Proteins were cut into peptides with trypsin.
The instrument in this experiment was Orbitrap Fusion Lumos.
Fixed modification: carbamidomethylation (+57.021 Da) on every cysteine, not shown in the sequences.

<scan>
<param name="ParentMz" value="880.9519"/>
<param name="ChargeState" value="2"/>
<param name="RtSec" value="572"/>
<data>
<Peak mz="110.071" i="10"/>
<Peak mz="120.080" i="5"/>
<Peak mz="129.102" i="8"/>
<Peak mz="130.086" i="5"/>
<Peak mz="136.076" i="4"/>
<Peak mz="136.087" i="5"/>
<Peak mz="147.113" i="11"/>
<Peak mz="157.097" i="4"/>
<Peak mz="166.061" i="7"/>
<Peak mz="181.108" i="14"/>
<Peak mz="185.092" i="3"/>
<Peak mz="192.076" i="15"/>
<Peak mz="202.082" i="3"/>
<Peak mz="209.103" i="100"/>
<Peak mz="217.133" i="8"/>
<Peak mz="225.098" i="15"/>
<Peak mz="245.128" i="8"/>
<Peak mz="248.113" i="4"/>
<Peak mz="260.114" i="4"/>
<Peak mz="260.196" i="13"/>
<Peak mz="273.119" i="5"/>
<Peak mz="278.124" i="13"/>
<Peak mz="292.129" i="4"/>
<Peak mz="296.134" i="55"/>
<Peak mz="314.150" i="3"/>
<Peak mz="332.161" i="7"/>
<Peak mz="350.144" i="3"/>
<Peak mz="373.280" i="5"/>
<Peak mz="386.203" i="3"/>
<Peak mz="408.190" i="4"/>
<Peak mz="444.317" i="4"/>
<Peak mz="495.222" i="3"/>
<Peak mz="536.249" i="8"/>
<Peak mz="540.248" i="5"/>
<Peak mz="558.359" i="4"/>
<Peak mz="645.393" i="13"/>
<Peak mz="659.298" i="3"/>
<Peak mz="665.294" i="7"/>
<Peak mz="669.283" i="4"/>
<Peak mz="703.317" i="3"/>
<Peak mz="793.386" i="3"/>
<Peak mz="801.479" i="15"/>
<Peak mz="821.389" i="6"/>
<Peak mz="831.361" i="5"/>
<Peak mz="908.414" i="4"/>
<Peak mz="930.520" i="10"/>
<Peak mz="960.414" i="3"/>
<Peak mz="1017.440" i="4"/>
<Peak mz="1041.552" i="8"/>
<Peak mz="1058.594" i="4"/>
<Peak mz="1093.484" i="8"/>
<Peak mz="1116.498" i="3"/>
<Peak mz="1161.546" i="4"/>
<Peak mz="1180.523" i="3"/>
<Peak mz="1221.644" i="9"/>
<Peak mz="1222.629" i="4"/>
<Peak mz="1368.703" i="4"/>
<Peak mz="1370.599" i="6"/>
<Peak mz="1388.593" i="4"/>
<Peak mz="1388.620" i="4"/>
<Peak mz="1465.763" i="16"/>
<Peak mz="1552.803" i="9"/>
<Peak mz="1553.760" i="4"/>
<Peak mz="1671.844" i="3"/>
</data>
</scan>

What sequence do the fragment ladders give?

The precursor m/z of 880.9519 at charge 2+ translates to a neutral mass of 1759.889 Da.

Reading the y ions from the C-terminus, with water plus a proton (19.018) as the start:
y1 147.113: +128.095 = K
y2 260.196: +113.083 = L/I
y3 373.280: +113.084 = L/I
y4 444.317: +71.037 = A
y5 558.359: +114.042 = N
y6 645.393: +87.034 = S
y(n) 801.479: +156.086 = a gap consistent with R, or G + V
y(n) 930.520: +129.041 = E
y(n) 1221.644: +291.124 = a gap consistent with Q + Y
y(n) 1368.703: +147.059 = F
y(n) 1465.763: +97.060 = P
y(n) 1552.803: +87.040 = S
From: last y ion; to: whole peptide (MH+); difference: 208.09 = a gap consistent with A + H

b ions in order from the N-terminus, measured from a proton (1.007):
b2 209.103: +208.096 = a gap consistent with A + H
b3 296.134: +87.031 = S
b(n) 703.317: +407.183 = a gap that this step does not resolve
b(n) 960.414: +257.097 = a gap consistent with A + W, or C(+57.02) + P, or E + Q
b(n) 1017.440: +57.026 = G
b(n) 1116.498: +99.058 = V
b(n) 1388.620: +272.122 = a gap that this step does not resolve
What remains between the final b ion and the whole peptide (MH+, less water)? 354.27 = a gap that this step does not resolve

Between the cleavages of b 703.317 and y 1221.644, by the precursor mass: 163.06 = Y
Between the cleavages of b 703.317 and y 930.520, by the precursor mass: 128.07 = Q

So far the sequence reads {208.096}SPFYQEGVSNALLK, with masses in place of the unread parts. Mass does not tell L from I, so L stands for either.

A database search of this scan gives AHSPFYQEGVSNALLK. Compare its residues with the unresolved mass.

Gap 208.096 -> AH (208.096)
Total: 1759.889 Da calculated, 1759.889 Da from the precursor.

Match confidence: 0.99
Fragment ions:
110.071  immonium H
120.080  immonium F
129.102  y1-H2O
130.086  y1-NH3
136.076  immonium Y
147.113  y1
157.097  internal GV
181.108  a2
185.092  internal SP
202.082  internal SN
209.103  b2
217.133  internal PF-CO
225.098  internal HS
245.128  internal PF
260.196  y2
273.119  internal SNA
278.124  b3-H2O
292.129  internal YQ
296.134  b3
314.150  internal SPF-H2O
332.161  internal SPF
373.280  y3
386.203  internal SNAL
408.190  internal PFY
444.317  y4
495.222  internal SPFY
536.249  internal PFYQ
558.359  y5
645.393  y6
659.298  b12(2+)
665.294  internal PFYQE
703.317  b6
801.479  y8
930.520  y9
960.414  b8
1017.440  b9
1041.552  y10-NH3
1116.498  b10
1221.644  y11
1368.703  y12
1370.599  b13-H2O
1388.620  b13
1465.763  y13
1552.803  y14
1671.844  y15-H2O